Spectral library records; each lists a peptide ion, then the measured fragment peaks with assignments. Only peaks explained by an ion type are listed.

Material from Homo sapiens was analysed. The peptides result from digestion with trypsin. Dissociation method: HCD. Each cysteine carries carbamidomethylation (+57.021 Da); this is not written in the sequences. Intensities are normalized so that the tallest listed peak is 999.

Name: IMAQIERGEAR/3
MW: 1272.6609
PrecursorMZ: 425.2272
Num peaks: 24
101.071 37 Imm-Q
102.056 11 Imm-E
104.053 144 Imm-M
112.087 28 Imm-R-NH3
158.093 11 y1-NH3
175.119 110 y1
200.103 70 int(AQ)
217.137 319 a2
229.130 12 y2-NH3
245.132 63 b2
246.156 280 y2
294.664 84 y5²⁺
331.143 26 int(MAQ)
415.728 48 y7²⁺
432.219 31 y4
471.242 32 y8-NH3²⁺
479.757 96 y8²⁺
515.275 999 y9²⁺
571.293 12 y5-NH3
571.790 13 y10-H2O²⁺
580.796 651 y10²⁺
700.338 56 y6-NH3
813.417 71 y7-NH3
941.479 14 y8-NH3
Estimated confidence: 0.99

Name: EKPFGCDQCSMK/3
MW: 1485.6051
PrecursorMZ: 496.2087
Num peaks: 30
104.053 76 Imm-M
120.081 293 Imm-F
129.102 999 y1-H2O
130.086 251 y1-NH3
133.043 307 Imm-C(cam)
147.113 407 y1
217.133 280 int(PF-CO)
218.059 77 int(GC)
240.134 529 b2-H2O
245.128 158 int(PF)
278.153 196 y2
302.150 128 int(PFG)
337.189 87 b3-H2O
365.185 304 y3
484.256 413 b4-H2O
525.215 571 y4
541.276 302 b5-H2O
577.207 142 int(PFGCD)
615.241 82 y10²⁺
635.264 71 y5-H2O
636.248 495 y5-NH3
653.273 232 y5
701.306 134 b6-H2O
705.266 60 int(PFGCDQ)
751.280 160 y6-NH3
768.302 557 y6
816.336 109 b7-H2O
928.337 85 y7
985.351 164 y8
1132.421 110 y9
Estimated confidence: 0.99

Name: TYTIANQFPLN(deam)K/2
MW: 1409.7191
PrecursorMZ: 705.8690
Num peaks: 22
187.144 243 int(TI-CO)
197.128 47 int(TI-H2O)
215.139 65 int(TI)
237.123 917 a2
262.139 81 y2
265.118 387 b2
314.146 41 int(ANQ)
326.169 64 int(PLN(deam))
348.155 334 b3-H2O
366.164 233 b3
461.243 50 b4-H2O
472.276 999 y4
619.344 272 y5
696.866 73 precursor-H2O²⁺
697.357 63 precursor-NH3²⁺
861.444 258 y7
915.457 66 y8-NH3
921.445 114 b8-H2O
932.485 791 y8
1045.559 329 y9
1146.609 461 y10
1149.600 168 b10
Estimated confidence: 0.99

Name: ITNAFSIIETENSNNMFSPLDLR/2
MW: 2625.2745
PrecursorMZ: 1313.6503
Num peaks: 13
288.203 999 y2
400.217 282 b4
613.367 983 y5
616.308 268 b6-H2O
700.404 980 y6
847.461 403 y7
978.507 328 y8
1407.665 560 y12
1536.708 364 y13
1637.748 595 y14
1766.792 940 y15
1879.881 785 y16
2079.981 368 y18
Estimated confidence: 0.99